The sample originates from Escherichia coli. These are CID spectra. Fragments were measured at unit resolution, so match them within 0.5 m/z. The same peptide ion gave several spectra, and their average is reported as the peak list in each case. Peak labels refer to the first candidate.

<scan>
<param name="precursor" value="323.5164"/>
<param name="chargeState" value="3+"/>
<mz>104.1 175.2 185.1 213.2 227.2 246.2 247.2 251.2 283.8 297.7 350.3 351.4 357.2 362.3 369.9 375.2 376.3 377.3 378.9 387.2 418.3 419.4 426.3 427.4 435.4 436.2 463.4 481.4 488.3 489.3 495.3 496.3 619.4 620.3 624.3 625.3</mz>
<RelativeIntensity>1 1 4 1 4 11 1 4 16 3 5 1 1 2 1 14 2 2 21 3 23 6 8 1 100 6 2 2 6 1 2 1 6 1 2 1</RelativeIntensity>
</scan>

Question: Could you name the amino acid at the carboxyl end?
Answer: Arginine [R].

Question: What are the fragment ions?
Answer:
246.2	y2
375.2	y3
488.3	y4
619.4	y5
378.9	y6++
435.4	y7++
350.3	b3
481.4	b4
297.7	b5++
362.3	b6++
426.3	y7-H2O++
351.4	b3 M+1
376.3	y3 M+1
489.3	y4 M+1
620.3	y5 M+1

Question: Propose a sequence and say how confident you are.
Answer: VLHMLEAR - 99%

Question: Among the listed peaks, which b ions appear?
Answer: b3, b4, b5 and b6.

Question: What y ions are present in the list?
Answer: y2, y3, y4, y5, y6 and y7.